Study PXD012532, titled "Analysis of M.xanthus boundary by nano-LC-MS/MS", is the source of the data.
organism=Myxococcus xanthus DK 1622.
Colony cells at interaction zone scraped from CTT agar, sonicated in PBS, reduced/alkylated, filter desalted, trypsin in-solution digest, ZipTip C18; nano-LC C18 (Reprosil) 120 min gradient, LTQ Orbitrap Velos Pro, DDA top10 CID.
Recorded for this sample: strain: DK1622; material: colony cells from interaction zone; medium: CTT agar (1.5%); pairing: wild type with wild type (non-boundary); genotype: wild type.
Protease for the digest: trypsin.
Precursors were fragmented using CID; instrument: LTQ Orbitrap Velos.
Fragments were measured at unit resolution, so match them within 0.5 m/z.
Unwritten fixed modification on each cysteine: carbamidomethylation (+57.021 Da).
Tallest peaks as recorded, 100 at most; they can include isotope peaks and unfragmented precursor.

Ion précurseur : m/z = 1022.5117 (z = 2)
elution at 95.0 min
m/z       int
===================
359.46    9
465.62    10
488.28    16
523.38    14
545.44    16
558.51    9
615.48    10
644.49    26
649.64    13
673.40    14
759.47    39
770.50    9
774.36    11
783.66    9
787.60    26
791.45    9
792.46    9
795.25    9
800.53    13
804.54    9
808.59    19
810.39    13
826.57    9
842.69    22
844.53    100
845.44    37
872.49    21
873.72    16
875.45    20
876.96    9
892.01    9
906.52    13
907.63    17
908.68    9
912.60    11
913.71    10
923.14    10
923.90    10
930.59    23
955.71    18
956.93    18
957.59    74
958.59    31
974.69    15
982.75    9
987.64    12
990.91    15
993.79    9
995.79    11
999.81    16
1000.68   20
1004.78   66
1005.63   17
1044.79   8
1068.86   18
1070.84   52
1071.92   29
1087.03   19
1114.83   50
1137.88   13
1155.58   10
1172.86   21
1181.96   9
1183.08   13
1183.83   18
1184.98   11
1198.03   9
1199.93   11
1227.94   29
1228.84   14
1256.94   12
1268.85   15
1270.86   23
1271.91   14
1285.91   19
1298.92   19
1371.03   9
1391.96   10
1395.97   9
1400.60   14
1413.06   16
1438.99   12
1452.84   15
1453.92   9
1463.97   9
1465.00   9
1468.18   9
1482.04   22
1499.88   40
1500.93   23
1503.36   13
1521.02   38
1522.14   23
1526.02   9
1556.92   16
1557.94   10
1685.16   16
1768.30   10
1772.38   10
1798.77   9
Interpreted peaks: 488.28 = y4, 644.49 = y6 +GV, 759.47 = y7 +D, 872.49 = y8 +I, 1000.68 = y9 +Q, 1114.83 = y10 +N, 1227.94 = y11 +L, 1298.92 = y12 +A, 1413.06 = y13 +N, 1499.88 = y14 +S, 545.44 = b6, 930.59 = b10, 1044.79 = b11 +N, 1172.86 = b12 +Q, 1285.91 = b13 +I, 1400.60 = b14 +D, 1556.92 = b16 +GV, 800.53 = b9-17, 1155.58 = b12-17, 1228.84 = y11 M+1, 1500.93 = y14 M+1, 1557.94 = b16 M+1
Proposed sequence: AMGGEVSNALNQIDGVLEAR (confidence 99%)
Mods: none | Chemical formula: C84H142N26O31S | Theoretical neutral mass: 2043.0055 Da | Share of listed intensity explained: 26% | Backbone bonds with an ion: 10 of 19 | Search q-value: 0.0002 | Source protein: Type III secretion apparatus lipoprotein, YscJ/HrcJ family (MXAN_2439, Q1D9L4) | Species: Myxococcus xanthus | Measured neutral mass: 2043.009 Da | Residues whose order the peaks leave open: A1-V6, G15-V16, L17-R20